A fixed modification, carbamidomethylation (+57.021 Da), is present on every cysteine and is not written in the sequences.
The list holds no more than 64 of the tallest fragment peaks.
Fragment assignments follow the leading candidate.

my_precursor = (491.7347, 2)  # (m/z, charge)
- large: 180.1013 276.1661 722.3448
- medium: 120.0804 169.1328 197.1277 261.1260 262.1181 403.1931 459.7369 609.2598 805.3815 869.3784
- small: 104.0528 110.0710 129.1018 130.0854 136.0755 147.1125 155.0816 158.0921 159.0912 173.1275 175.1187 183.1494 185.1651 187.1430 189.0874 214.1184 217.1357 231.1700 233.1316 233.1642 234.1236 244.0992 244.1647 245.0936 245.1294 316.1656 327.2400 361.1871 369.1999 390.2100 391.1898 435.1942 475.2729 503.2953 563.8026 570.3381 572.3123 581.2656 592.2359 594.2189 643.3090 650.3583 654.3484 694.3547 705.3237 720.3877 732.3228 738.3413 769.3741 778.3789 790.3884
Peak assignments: y1 175.12; y2 276.17; y3 391.19; y4 609.26; y5 722.34; y6 869.38; y6^2 435.19; b2 261.13; y1-NH3 158.09; y4-NH3 592.24; y5-NH3 705.32; y6-CH4SO 805.38; y6-CH4SO^2 403.19; b2-CH4SO 197.13; b5-CH4SO 643.31; a2 233.13; precursor-CH4SO^2 459.74; internal-M[Oxidation]IW[Dioxidation]D 594.22; Imm-M 104.05; Imm-W 159.09
Call: LM[Oxidation]IW[Dioxidation]DTR
Probability correct: 90%
Next best: nothing close
Elemental formula: C42H67N11O14S; Explained intensity: 53%; Backbone bonds with an ion: 6 of 6; Order taken from the database: none

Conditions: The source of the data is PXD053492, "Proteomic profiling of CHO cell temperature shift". The sample comes from Cricetulus griseus. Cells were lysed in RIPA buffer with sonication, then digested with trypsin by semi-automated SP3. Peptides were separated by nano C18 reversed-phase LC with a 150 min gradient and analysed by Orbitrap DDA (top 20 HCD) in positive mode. Sample conditions: strain: CHO-K1 (monoclonal antibody producing); material: cells; medium: SFM-II; treatment: temperature shift to 31 °C. Digest: trypsin. The instrument was Orbitrap Eclipse, and the fragmentation method was HCD.